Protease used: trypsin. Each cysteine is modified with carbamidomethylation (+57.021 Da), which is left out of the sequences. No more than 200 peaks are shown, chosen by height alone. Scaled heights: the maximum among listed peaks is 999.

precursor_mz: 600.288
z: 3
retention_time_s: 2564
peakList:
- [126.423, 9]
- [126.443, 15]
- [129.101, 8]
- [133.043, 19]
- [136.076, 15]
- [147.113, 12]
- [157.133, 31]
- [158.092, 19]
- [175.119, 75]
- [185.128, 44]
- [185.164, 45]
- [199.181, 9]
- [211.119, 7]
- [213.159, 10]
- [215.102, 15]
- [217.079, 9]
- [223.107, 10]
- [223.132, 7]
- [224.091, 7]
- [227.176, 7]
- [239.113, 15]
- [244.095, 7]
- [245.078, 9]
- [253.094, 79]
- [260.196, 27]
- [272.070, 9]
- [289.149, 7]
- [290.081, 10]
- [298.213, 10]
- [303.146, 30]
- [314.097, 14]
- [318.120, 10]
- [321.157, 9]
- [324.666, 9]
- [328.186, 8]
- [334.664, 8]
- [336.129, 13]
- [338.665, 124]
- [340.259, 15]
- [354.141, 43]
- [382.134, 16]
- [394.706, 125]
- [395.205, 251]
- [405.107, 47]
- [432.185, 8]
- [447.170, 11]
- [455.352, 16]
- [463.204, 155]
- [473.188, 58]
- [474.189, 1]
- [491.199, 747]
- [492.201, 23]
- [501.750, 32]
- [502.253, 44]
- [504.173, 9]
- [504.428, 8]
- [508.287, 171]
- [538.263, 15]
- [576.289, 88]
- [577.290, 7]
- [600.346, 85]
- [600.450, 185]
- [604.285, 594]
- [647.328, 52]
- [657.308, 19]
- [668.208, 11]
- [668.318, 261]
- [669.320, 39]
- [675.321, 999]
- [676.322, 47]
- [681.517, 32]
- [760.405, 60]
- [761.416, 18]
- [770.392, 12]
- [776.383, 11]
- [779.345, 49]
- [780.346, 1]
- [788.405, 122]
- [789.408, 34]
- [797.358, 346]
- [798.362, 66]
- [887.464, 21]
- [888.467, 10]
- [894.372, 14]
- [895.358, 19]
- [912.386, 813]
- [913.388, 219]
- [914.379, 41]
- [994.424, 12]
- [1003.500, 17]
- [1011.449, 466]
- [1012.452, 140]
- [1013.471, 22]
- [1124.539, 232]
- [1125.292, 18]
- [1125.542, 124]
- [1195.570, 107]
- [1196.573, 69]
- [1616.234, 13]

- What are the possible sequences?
  HDTHLALVDECLGYR, 0.99

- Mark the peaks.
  [(133.043, "C(cam) immonium"), (136.076, "Y immonium"), (157.133, "int. LA-CO"), (158.092, "y(1)-NH3"), (175.119, "y(1)"), (185.128, "int. LA"), (185.164, "int. LV-CO"), (211.119, "int. TH-CO"), (213.159, "int. LV"), (215.102, "int. VD"), (239.113, "int. TH"), (245.078, "int. DE"), (253.094, "b(2)"), (272.070, "int. EC-H2O"), (290.081, "int. EC"), (298.213, "int. LAL"), (321.157, "y(2)-NH3"), (328.186, "int. LVD"), (334.664, "y(5)++"), (336.129, "b(3)-H2O"), (354.141, "b(3)"), (394.706, "b(7)++"), (395.205, "y(3)"), (405.107, "int. DEC"), (463.204, "a(4)"), (473.188, "b(4)-H2O"), (474.189, "b(4)-H2O 13C"), (491.199, "b(4)"), (492.201, "b(4) 13C"), (501.750, "b(9)++"), (504.173, "int. VDEC"), (508.287, "y(4)"), (576.289, "a(5)"), (577.290, "a(5) 13C"), (604.285, "b(5)"), (647.328, "a(6)"), (657.308, "b(6)-H2O"), (668.318, "y(5)"), (669.320, "y(5) 13C"), (675.321, "b(6)"), (676.322, "b(6) 13C"), (760.405, "a(7)"), (770.392, "b(7)-H2O"), (779.345, "y(6)-H2O"), (780.346, "y(6)-H2O 13C"), (788.405, "b(7)"), (789.408, "b(7) 13C"), (797.358, "y(6)"), (798.362, "y(6) 13C"), (887.464, "b(8)"), (888.467, "b(8) 13C"), (894.372, "y(7)-H2O"), (895.358, "y(7)-NH3"), (912.386, "y(7)"), (913.388, "y(7) 13C"), (994.424, "y(8)-NH3"), (1011.449, "y(8)"), (1012.452, "y(8) 13C"), (1124.539, "y(9)"), (1125.542, "y(9) 13C"), (1195.570, "y(10)"), (1196.573, "y(10) 13C")]